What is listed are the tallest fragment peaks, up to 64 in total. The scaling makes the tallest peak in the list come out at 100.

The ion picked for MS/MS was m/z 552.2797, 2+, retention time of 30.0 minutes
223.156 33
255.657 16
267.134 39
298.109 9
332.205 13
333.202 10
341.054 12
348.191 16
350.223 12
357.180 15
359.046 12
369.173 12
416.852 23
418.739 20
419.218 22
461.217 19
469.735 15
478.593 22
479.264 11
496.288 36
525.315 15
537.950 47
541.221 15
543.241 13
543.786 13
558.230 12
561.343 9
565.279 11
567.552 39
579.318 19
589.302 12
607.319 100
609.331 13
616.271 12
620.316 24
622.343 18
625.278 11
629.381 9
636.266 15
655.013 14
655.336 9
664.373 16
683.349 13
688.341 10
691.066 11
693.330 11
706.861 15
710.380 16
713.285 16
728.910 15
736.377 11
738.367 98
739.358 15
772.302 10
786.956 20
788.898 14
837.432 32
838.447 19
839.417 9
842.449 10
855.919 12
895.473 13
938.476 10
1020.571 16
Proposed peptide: HIVEQMVTF
Assignment confidence: 98%
PTMs: none
Molecular formula: C50H78N12O14S
Precursor mass error: -3.0 ppm
Matched intensity: 34%
Cleavages seen: 6 of 8
Source protein: Vacuole membrane protein 1 (Vmp1, Q99KU0)
Protein positions: 315-323
Taxon: Mus musculus
Order taken from the database: H1-V3
Peak annotations:
a2	223.156
y2	267.134
b3-H2O	332.205
y3-H2O	348.191
b3	350.223
b7²⁺	419.218
b8²⁺	469.735
b4	479.264
b5-H2O	589.302
b5	607.319
b6	738.367
b7	837.432
b8	938.476

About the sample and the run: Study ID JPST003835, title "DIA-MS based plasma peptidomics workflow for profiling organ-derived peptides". Source organism: Mus musculus. Experimental condition: material: plasma; extract: endogenous peptide extract. Undigested sample; no protease applied. Acquisition instrument: timsTOF HT.